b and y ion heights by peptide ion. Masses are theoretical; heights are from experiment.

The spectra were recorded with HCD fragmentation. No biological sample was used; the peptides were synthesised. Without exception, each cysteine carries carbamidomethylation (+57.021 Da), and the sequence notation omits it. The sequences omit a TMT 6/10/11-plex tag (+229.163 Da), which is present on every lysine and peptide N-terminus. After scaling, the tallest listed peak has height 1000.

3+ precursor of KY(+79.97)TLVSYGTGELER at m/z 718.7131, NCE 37
• 175.119;1000 <y1>
• 294.218;130 <b1²⁺>
• 415.733;70 <b2²⁺>
• 417.246;300 <y3>
• 466.256;550 <b3²⁺>
• 522.798;920 <b4²⁺>
• 546.288;70 <y4>
• 572.333;650 <b5²⁺>
• 603.310;130 <y5>
• 615.849;200 <b6²⁺>
• 697.380;100 <b7²⁺>
• 704.357;210 <y6>
• 725.891;140 <b8²⁺>
• 761.379;500 <y7>
• 830.458;60 <b2>
• 869.447;110 <b11²⁺>
• 924.442;290 <y8>
• 990.510;270 <b13²⁺>
• 1011.474;710 <y9>
• 1044.589;60 <b4>
• 1110.543;230 <y10>
• 1223.627;70 <y11>

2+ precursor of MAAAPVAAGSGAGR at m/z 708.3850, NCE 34
• 175.119;200 <y1>
• 232.140;40 <y2>
• 303.178;20 <y3>
• 360.199;70 <y4>
• 361.211;840 <b1>
• 432.248;640 <b2>
• 447.231;30 <y5>
• 503.285;840 <b3>
• 574.322;1000 <b4>
• 646.327;110 <y8>
• 671.375;30 <b5>
• 745.395;40 <y9>
• 770.443;160 <b6>
• 841.480;110 <b7>
• 842.448;720 <y10>
• 912.517;80 <b8>
• 913.485;270 <y11>
• 969.539;30 <b9>
• 984.522;270 <y12>
• 1055.559;410 <y13>
• 1056.571;200 <b10>
• 1113.592;20 <b11>
• 1184.630;20 <b12>
• 1241.651;50 <b13>

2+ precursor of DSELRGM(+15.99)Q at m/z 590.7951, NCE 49
• 147.076;260 <y1>
• 345.197;350 <b1>
• 415.732;150 <b5²⁺>
• 432.229;230 <b2>
• 444.243;60 <b6²⁺>
• 561.272;1000 <b3>
• 674.356;250 <b4>

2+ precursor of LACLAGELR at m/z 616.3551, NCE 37
• 175.119;610 <y1>
• 288.203;1000 <y2>
• 343.254;340 <b1>
• 414.291;230 <b2>
• 474.267;60 <y4>
• 545.304;100 <y5>
• 574.322;390 <b3>
• 658.388;90 <y6>
• 687.406;320 <b4>
• 758.443;300 <b5>
• 815.465;370 <b6>
• 818.419;190 <y7>
• 889.456;540 <y8>
• 944.507;790 <b7>
• 1057.591;140 <b8>

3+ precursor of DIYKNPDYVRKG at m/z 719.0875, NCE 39
• 345.197;1000 <b1>
• 426.269;700 <y5²⁺>
• 433.297;150 <y2>
• 458.281;240 <b2>
• 489.805;60 <b4²⁺>
• 532.309;100 <y7²⁺>
• 546.826;140 <b5²⁺>
• 621.345;130 <b3>
• 652.866;300 <b7²⁺>
• 849.491;50 <y10²⁺>
• 851.530;270 <y5>
• 906.033;170 <y11²⁺>
• 1063.610;100 <y7>
• 1092.645;70 <b5>
• 1177.653;60 <y8>
• 1304.725;70 <b7>

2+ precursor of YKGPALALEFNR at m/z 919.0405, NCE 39
• 175.119;935 <y1>
• 289.162;118 <y2>
• 393.234;548 <b1>
• 436.230;645 <y3>
• 544.847;817 <b6²⁺>
• 565.273;151 <y4>
• 580.366;1000 <b7²⁺>
• 636.908;290 <b8²⁺>
• 678.357;140 <y5>
• 701.429;215 <b9²⁺>
• 722.927;65 <y11²⁺>
• 749.394;118 <y6>
• 750.491;419 <b2>
• 807.513;204 <b3>
• 862.478;129 <y7>
• 904.566;129 <b4>
• 975.603;398 <b5>
• 1030.568;236 <y9>
• 1087.589;419 <y10>
• 1088.687;333 <b6>
• 1159.724;183 <b7>
• 1272.808;86 <b8>
• 1401.851;65 <b9>
• 1444.847;129 <y11>

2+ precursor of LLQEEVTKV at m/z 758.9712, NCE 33
• 343.254;1000 <b1>
• 456.338;630 <b2>
• 475.344;240 <y2>
• 576.392;320 <y3>
• 584.397;310 <b3>
• 675.460;220 <y4>
• 700.432;740 <b8²⁺>
• 713.440;280 <b4>
• 804.503;270 <y5>
• 842.482;300 <b5>
• 933.545;290 <y6>
• 941.551;290 <b6>
• 1042.598;130 <b7>
• 1061.604;400 <y7>
• 1174.688;520 <y8>